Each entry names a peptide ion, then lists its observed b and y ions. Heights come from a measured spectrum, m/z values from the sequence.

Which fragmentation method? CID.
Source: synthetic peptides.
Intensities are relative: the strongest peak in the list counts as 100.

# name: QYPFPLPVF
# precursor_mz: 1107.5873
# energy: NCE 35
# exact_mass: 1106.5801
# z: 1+
    362.21(16) [y3]
    475.29(1) [y4]
    536.25(2) [b4]
    572.34(40) [y5]
    719.41(3) [y6]
    746.39(32) [b6]
    816.47(100) [y7]
    843.44(3) [b7]
    942.51(29) [b8]
    979.53(4) [y8]

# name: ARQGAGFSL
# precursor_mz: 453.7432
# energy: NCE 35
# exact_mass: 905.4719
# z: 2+
    132.10(4) [y1]
    219.13(59) [y2]
    228.15(6) [b2]
    344.68(7) [b7^2+]
    356.20(5) [b3]
    366.20(7) [y3]
    388.20(66) [b8^2+]
    413.23(7) [b4]
    418.22(2) [y8^2+]
    423.22(7) [y4]
    484.26(20) [b5]
    494.26(3) [y5]
    541.28(9) [b6]
    551.28(3) [y6]
    679.34(8) [y7]
    688.35(100) [b7]
    775.38(24) [b8]

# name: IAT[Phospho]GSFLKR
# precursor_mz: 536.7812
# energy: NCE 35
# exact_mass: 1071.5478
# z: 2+
    175.12(12) [y1]
    185.13(10) [b2]
    303.21(10) [y2]
    325.70(6) [y5^2+]
    354.21(10) [y6^2+]
    366.14(40) [b3]
    416.30(10) [y3]
    423.16(5) [b4]
    444.72(73) [y7^2+]
    480.24(37) [y8^2+]
    510.20(3) [b5]
    563.37(17) [y4]
    650.40(11) [y5]
    707.42(100) [y6]
    770.35(2) [b7]
    888.43(10) [y7]
    898.44(5) [b8]
    959.47(2) [y8]

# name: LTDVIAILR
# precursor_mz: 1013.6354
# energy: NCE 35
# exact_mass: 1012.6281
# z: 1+
    330.17(1) [b3]
    401.29(7) [y3]
    429.23(3) [b4]
    472.32(3) [y4]
    542.32(4) [b5]
    585.41(6) [y5]
    613.36(11) [b6]
    684.48(100) [y6]
    726.44(16) [b7]
    799.50(8) [y7]